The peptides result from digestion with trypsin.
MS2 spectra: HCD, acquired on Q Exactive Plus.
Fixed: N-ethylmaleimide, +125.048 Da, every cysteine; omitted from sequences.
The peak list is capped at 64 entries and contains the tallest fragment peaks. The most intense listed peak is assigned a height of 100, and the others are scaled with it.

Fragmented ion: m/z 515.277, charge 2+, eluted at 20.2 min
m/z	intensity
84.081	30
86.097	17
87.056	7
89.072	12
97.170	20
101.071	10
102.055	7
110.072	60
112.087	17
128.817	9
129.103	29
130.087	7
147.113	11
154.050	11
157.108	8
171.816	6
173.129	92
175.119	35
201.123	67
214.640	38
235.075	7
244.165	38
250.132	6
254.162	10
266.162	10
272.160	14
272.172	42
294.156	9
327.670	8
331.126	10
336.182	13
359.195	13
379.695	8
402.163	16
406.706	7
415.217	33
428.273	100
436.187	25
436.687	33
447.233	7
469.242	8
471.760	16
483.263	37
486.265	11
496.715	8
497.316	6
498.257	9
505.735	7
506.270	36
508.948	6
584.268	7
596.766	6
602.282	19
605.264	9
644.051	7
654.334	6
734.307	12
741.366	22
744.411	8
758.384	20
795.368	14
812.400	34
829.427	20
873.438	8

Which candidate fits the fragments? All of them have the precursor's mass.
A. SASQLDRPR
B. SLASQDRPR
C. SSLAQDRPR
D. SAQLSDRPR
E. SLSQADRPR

Option: B; peptide: SLASQDRPR. Count the b and y ions that match: 7 for A, 13 for B, 9 for C, 7 for D and 10 for E.

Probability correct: 99%
Labelled peaks: imm. L/I 86.097, imm. Q 101.071, imm. R-NH3 112.087, y1-H2O 157.108, a2 173.129, y1 175.119, b2 201.123, a3 244.165, y2-H2O 254.162, b3 272.160, y2 272.172, y5-NH3++ 327.670, SQD internal 331.126, y5++ 336.182, b4 359.195, b7++ 379.695, ASQD internal 402.163, y7-NH3++ 406.706, y7++ 415.217, y3 428.273, b5-H2O 469.242, y8++ 471.760, precursor-H2O++ 506.270, b6-H2O 584.268, b6 602.282, y5-NH3 654.334, b7 758.384, y7-NH3 812.400, y7 829.427